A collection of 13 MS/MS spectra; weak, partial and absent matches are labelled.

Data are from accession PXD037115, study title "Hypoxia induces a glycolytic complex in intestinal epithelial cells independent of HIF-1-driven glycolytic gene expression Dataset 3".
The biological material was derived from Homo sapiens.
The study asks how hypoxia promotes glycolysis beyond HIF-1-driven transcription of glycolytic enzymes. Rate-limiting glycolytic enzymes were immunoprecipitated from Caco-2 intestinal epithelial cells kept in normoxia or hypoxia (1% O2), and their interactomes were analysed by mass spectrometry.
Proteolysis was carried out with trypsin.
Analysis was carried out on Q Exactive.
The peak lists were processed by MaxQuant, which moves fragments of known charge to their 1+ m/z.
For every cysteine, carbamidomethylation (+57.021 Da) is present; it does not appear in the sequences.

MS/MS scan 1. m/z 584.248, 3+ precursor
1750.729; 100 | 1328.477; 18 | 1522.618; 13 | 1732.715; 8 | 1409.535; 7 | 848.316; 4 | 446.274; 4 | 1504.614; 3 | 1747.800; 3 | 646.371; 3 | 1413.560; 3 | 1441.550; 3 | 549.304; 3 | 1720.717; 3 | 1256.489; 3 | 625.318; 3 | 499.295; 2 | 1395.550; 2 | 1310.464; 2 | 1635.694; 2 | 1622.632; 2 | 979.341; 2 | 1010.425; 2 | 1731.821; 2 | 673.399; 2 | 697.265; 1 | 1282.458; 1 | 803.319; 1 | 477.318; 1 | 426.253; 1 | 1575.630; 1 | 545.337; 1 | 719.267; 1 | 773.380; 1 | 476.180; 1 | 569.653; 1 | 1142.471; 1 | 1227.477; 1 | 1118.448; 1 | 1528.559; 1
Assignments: 625.32 y5; 1409.54 y11; 1522.62 y12; 1635.69 y13; 719.27 b6; 848.32 b7; 979.34 b8; 1328.48 b11; 1441.55 b12; 1504.61 y12-H2O; 1310.46 b11-H2O; 1413.56 a12; 1750.73 precursor
Plausible peptides: {"DLISHDEMFSDIYK, carrying a calcium ion in place of two protons (+37.947 Da) at an undetermined site": "90%"}

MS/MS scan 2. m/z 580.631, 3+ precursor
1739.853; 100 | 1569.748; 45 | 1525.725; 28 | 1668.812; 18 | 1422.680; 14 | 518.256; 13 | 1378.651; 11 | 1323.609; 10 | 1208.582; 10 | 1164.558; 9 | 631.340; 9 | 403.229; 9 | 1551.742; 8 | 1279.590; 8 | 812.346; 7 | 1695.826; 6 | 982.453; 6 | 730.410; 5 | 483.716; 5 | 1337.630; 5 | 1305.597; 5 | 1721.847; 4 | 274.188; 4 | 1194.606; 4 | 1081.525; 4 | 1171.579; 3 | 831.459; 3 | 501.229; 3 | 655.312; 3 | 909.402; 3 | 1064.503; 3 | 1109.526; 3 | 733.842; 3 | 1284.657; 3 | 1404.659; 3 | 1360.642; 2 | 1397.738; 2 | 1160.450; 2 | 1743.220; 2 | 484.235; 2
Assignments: 274.19 y2; 403.23 y3; 518.26 y4; 631.34 y5; 730.41 y6; 831.46 y7; 1323.61 y11; 1422.68 y12; 1569.75 y13; 1668.81 y14; 812.35 b7; 909.40 b8; 1109.53 b10; 1337.63 b12; 501.23 y4-NH3; 1305.60 y11-H2O; 1404.66 y12-H2O; 1551.74 y13-H2O; 1081.53 a10; 1739.85 precursor
Plausible peptides: {"AVFVDLEPTVIDEVR with a potassium ion in place of a proton (+37.956 Da); the site is not settled": "90%"}

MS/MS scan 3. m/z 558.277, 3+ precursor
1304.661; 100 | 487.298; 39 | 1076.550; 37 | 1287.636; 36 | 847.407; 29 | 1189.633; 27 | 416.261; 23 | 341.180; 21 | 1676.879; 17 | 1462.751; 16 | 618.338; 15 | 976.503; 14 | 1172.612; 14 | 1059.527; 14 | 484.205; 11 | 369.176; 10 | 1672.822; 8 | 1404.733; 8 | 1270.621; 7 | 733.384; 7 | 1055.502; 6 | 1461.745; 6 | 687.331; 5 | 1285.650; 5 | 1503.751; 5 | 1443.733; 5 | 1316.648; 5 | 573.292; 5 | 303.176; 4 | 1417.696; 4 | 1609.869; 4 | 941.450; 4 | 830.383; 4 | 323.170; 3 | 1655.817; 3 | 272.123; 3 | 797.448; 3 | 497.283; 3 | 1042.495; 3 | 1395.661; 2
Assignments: 303.18 y2; 416.26 y3; 487.30 y4; 618.34 y5; 847.41 y7; 1076.55 y9; 1189.63 y10; 1304.66 y11; 369.18 b4; 484.21 b5; 941.45 b9; 1055.50 b10; 830.38 y7-NH3; 1059.53 y9-NH3; 1172.61 y10-NH3; 1287.64 y11-NH3; 1443.73 y13-NH3; 341.18 a4; 1672.82 precursor; 272.12 internal-GVD
Plausible peptides: {"ET[-18.0106]GVDLTKDNMALQR": "65%", "E[-18.0106]TGVDLTKDNMALQR": "20%", "other": "15%"}
Positional isomers that this scan does not fully resolve.

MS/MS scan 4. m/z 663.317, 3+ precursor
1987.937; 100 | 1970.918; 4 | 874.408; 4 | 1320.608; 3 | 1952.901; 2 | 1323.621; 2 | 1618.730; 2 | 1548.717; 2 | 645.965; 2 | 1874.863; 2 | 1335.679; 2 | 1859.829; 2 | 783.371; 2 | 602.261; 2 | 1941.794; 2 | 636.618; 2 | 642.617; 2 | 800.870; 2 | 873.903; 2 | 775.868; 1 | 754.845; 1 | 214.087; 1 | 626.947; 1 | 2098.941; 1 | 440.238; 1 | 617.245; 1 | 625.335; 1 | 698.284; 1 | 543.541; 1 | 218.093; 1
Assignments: 440.24 y3; 783.37 y6; 1618.73 y13; 873.90 y14(2+); 1874.86 y15; 1320.61 b11; 1548.72 b13; 800.87 y13-H2O(2+); 1987.94 precursor
Plausible peptides: {"LQQELDDLLVDLDHQR with a calcium ion in place of two protons (+37.947 Da); the site is not settled": "40%", "other": "60%"}

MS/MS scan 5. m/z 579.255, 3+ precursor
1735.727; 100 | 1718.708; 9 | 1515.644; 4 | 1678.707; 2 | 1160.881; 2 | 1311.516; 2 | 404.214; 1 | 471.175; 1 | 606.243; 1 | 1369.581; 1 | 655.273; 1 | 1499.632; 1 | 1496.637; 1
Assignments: 1515.64 y11; 1678.71 y12; 1311.52 b10; 1735.73 precursor
Plausible peptides: {"GYFEYIEENKYSR plus a potassium ion in place of a proton (+37.956 Da), site not determined": "35%", "other": "65%"}

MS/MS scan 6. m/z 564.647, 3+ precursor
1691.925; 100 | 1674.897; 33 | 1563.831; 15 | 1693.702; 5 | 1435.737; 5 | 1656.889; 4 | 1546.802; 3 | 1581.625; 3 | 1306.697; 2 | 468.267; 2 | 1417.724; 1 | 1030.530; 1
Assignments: 1306.70 y11; 1435.74 y12; 1563.83 y13; 1417.72 y12-H2O; 1546.80 y13-NH3; 1691.93 precursor
Plausible peptides: {"KKELEEIVQPIISK with a calcium ion in place of two protons (+37.947 Da); the site is not settled": "40%", "other": "60%"}

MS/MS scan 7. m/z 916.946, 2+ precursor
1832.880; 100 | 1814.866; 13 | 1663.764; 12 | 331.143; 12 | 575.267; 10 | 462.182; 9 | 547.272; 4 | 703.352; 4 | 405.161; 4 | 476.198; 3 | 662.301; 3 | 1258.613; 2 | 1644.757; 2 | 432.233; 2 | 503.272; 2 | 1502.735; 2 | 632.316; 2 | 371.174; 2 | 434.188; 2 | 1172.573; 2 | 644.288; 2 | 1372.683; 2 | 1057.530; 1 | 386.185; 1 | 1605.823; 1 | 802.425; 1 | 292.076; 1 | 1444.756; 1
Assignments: 432.23 y3; 503.27 y4; 632.32 y5; 703.35 y6; 802.43 y7; 1057.53 y10; 1258.61 y12; 1502.74 y14; 331.14 b3; 462.18 b4; 575.27 b5; 662.30 b6; 1644.76 y15-H2O; 644.29 b6-H2O; 434.19 a4; 547.27 a5; 1832.88 precursor; 405.16 internal-CML
Plausible peptides: {"AVCMLSNT[-18.0106]TAVAEAWAR": "40%", "AVCMLSNTT[-18.0106]AVAEAWAR": "40%", "AVCMLS[-18.0106]NTTAVAEAWAR": "5%"}
Positional isomers that this scan does not fully resolve.

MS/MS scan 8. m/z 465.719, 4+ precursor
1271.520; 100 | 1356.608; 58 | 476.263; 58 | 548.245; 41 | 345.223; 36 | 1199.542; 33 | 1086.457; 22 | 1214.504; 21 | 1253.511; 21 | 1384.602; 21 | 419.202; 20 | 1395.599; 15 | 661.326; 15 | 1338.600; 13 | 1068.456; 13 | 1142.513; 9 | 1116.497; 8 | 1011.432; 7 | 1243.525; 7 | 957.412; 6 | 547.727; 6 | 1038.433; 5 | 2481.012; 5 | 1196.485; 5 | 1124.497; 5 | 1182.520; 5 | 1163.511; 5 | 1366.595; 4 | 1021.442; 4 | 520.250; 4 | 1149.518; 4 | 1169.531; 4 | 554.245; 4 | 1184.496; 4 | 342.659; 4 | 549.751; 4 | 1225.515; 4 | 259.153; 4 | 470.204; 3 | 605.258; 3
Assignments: 345.22 y3; 476.26 y4; 957.41 y9; 1086.46 y10; 1199.54 y11; 419.20 b3; 548.25 b4; 661.33 b5; 1214.50 b10; 1271.52 b11; 1384.60 b12; 470.20 y9-H2O(2+); 1068.46 y10-H2O; 1182.52 y11-NH3; 1196.49 b10-H2O; 1253.51 b11-H2O; 1366.60 b12-H2O; 520.25 a4; 1243.53 a11; 1356.61 a12
Plausible peptides: {"RFDEILEASDGIMVAR with a calcium ion in place of two protons (+37.947 Da); the site is not settled": "90%"}

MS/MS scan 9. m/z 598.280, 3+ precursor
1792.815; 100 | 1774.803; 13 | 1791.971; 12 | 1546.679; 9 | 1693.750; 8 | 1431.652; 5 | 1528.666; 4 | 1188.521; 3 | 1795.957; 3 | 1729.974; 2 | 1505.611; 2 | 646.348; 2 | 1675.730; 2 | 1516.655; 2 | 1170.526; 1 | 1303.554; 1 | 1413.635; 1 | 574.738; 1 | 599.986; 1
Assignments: 646.35 y6; 1303.55 y12; 1431.65 y13; 1546.68 y14; 1693.75 y15; 1505.61 b14; 1413.64 y13-H2O; 1528.67 y14-H2O; 1675.73 y15-H2O; 1792.82 precursor
Plausible peptides: {"VFDKDGNGYISAAELR + a potassium ion in place of a proton (+37.956 Da) (site open)": "40%", "other": "60%"}

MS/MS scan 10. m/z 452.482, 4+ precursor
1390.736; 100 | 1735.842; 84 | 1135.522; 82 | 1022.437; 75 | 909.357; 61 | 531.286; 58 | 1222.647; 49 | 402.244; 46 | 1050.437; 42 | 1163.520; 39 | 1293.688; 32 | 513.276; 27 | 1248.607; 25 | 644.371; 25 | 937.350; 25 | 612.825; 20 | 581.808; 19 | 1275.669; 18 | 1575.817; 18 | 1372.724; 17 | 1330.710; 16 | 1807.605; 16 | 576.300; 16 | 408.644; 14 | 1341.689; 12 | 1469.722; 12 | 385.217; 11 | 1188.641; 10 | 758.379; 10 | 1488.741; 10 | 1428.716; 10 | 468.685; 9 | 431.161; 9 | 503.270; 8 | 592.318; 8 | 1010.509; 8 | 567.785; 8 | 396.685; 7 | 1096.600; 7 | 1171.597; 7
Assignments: no assignments
Plausible peptides: no peptide assigned

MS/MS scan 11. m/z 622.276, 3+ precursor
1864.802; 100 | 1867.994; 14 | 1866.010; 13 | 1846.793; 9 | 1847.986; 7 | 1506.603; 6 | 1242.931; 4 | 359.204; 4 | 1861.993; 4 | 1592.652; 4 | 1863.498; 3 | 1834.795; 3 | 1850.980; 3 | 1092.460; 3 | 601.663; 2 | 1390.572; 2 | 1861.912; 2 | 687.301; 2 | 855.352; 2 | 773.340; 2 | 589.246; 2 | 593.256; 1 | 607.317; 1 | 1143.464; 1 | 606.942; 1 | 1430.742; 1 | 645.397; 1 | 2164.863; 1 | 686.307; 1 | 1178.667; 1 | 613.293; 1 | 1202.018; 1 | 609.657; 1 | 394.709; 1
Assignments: 359.20 y3; 589.25 y5; 686.31 y6; 773.34 y7; 1592.65 y13; 1092.46 b9; 1506.60 b13; 1864.80 precursor
Plausible peptides: {"SGKYDLDFKSPDDPSR with a potassium ion in place of a proton (+37.956 Da); the site is not settled": "40%", "other": "60%"}

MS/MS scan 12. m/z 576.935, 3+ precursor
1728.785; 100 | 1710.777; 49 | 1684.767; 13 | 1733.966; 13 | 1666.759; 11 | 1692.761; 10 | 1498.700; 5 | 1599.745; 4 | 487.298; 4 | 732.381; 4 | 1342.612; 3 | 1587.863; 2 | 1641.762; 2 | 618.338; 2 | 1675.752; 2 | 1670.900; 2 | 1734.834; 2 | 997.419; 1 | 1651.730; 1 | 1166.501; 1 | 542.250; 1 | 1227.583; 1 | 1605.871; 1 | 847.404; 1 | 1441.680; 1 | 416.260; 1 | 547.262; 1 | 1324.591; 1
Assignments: 416.26 y3; 487.30 y4; 618.34 y5; 732.38 y6; 847.40 y7; 1342.61 y11; 1441.68 y12; 1498.70 y13; 1599.75 y14; 997.42 b9; 1324.59 y11-H2O; 1728.79 precursor
Plausible peptides: {"ETGVDLTKDNMALQR with a calcium ion in place of two protons (+37.947 Da) (unlocalised)": "40%", "other": "60%"}

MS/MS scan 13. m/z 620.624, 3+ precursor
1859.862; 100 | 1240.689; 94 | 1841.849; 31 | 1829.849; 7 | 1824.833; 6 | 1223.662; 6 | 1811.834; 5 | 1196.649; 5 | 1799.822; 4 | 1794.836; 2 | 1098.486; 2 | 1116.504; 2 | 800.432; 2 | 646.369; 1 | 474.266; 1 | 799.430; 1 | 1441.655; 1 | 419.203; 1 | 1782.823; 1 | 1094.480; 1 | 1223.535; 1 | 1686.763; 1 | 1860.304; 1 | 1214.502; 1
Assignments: no assignments
Plausible peptides: unidentified